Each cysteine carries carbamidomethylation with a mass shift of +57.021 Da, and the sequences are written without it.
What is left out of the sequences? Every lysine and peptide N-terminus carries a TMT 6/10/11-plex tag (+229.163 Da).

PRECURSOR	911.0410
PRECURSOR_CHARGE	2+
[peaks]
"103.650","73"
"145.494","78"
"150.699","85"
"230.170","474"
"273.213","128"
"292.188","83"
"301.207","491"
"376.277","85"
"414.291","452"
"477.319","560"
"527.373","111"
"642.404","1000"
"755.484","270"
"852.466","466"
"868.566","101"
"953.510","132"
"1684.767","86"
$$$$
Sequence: AIIDILTPYDTK
Certainty: confident, 99%
Elemental formula: C79[13C]8H143N15[15N]2O24
From protein: Phosphatidylinositol 5-phosphate 4-kinase type-2 beta (PIP4K2B, P78356)
Measured neutral mass: 1820.067 Da
Fragment ions: 230.17 = whole tag | 273.21 = a1 | 301.21 = b1 | 376.28 = y1 | 414.29 = b2 | 477.32 = y2 | 527.37 = b3 | 642.40 = b4 | 755.48 = b5 | 852.47 = y5 | 868.57 = b6 | 953.51 = y6

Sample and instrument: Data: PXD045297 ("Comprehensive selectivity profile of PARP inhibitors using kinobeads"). The sample analysed here came from Homo sapiens. Recorded for this sample: material: lysate mix of HEK293, K-562, HepG2 cells and placenta; method: kinobeads pull-down, TMT labelled. Proteins were digested with trypsin.